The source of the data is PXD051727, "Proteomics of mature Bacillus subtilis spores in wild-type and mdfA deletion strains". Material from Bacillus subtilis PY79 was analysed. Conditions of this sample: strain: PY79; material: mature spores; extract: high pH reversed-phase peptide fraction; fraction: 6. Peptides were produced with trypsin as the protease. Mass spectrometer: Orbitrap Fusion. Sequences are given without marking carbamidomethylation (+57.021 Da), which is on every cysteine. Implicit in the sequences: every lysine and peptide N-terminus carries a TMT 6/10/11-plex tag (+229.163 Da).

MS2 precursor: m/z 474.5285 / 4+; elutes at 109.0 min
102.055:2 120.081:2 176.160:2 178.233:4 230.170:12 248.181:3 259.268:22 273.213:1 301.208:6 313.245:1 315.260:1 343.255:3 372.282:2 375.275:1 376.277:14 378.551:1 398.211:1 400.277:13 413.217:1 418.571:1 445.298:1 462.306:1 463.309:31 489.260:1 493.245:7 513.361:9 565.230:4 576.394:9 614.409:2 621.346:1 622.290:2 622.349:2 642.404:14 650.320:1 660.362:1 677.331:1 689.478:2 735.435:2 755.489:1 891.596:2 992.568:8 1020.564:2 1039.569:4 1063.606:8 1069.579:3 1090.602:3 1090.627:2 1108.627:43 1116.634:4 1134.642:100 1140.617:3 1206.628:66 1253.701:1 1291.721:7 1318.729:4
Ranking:
#1 AVLELAGVADILSK with a calcium ion in place of two protons (+37.947 Da); the site is not settled [strong]
Protein match: Small ribosomal subunit protein uS5 (rpsE, P21467)
Protein positions: 113-126
Species: Bacillus subtilis
Observed mass: 1894.085 Da
Identified fragments: 102.055: immonium E, 230.170: cleaved tag, 273.213: a1, 301.208: b1, 372.282: a2, 376.277: y1, 400.277: b2, 413.217: y5-NH3++, 445.298: y2-H2O, 463.309: y2, 513.361: b3, 576.394: y3, 614.409: a4, 642.404: b4, 689.478: y4, 755.489: b5, 1069.579: y8, 1140.617: y9, 1206.628: b10, 1253.701: y10